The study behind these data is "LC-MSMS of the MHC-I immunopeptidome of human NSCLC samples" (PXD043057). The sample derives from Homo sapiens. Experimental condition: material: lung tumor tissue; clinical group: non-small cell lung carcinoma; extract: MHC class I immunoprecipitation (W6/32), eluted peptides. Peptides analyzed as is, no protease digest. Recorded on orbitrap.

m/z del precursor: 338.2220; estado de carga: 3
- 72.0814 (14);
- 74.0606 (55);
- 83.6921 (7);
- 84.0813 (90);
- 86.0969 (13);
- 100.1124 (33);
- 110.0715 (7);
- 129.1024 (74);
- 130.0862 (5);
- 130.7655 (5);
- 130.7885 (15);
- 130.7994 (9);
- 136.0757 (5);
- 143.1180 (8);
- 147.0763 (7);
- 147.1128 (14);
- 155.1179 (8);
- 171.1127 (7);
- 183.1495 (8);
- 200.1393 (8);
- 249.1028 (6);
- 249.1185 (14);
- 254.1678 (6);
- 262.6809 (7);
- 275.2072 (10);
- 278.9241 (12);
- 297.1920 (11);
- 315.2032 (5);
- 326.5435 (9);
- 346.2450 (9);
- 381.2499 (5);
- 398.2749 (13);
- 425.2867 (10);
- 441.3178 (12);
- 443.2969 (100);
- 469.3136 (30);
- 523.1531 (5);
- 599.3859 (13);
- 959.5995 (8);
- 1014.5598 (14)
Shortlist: {"KVAVATPAKK": "secure, 99%"}
Formula: C46H85N13O12 | Theoretical neutral mass: 1011.6441 Da | Backbone bonds with an ion: 6 of 9 | From protein: Nucleolin (NCL, P19338) | Species: Homo sapiens
Peak assignments: y4 443.2969, immonium K-NH3 84.0813, y1-H2O 129.1024, y1++ 74.0606, b5 469.3136, y1 147.1128, immonium V 72.0814, b4 398.2749, a5 441.3178, internal-PAK 297.1920, y2 275.2072, y4-H2O 425.2867, y3 346.2450, y1-NH3 130.0862, b4-NH3 381.2499